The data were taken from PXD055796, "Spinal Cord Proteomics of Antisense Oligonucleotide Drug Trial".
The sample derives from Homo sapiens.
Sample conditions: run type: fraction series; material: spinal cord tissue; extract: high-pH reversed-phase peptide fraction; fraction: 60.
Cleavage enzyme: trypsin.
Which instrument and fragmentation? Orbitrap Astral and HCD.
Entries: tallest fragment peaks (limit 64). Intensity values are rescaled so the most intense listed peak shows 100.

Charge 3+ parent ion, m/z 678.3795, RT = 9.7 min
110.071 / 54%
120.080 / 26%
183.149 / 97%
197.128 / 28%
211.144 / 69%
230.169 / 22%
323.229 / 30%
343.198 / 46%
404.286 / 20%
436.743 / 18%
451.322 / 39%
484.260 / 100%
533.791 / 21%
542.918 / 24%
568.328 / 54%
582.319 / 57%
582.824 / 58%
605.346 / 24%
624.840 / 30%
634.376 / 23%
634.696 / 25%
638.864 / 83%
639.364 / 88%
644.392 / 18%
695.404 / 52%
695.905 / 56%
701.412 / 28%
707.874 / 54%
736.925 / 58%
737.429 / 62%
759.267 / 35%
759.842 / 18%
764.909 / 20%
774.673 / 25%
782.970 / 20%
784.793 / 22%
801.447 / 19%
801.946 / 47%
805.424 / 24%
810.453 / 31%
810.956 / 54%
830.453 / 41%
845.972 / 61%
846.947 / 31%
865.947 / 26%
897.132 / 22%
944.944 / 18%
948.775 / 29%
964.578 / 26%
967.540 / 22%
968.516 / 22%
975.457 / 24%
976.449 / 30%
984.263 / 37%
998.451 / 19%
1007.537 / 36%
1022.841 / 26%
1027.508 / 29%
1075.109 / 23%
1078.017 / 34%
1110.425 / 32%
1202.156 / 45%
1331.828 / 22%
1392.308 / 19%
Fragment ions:
y3 +PLN	343.198
b1 +[TMTpro]-V	404.286
b4 +APE	701.412
b5 +E	830.453
b6++ +H	484.260
b8++ +PV	582.319
b9++ +L	638.864
b10++ +L	695.404
b12++ +TE	810.453
b13++ +A	845.972
b11-H2O++	736.925
b12-H2O++	801.447
immonium H	110.071
b8++ isotope	582.824
b9++ isotope	639.364
b10++ isotope	695.905
b11-H2O++ isotope	737.429
b12++ isotope	810.956
ID: [TMTpro]-VAPEEHPVLLTEAPLN
Confidence in the match: very high, 98%
Other candidates: none close
Modifications: a TMTpro tag on the N-terminus
Formula: C86[13C]7H150N20[15N]2O28
Calculated mass: 2032.1165 Da
Matched intensity: 41%
Backbone bonds with an ion: 9 of 15
Measured neutral mass: 2032.117 Da
Specificity: one end was not made by the enzyme
Stretches of unproven order: A2-E4, P7-V8, T11-E12, P14-N16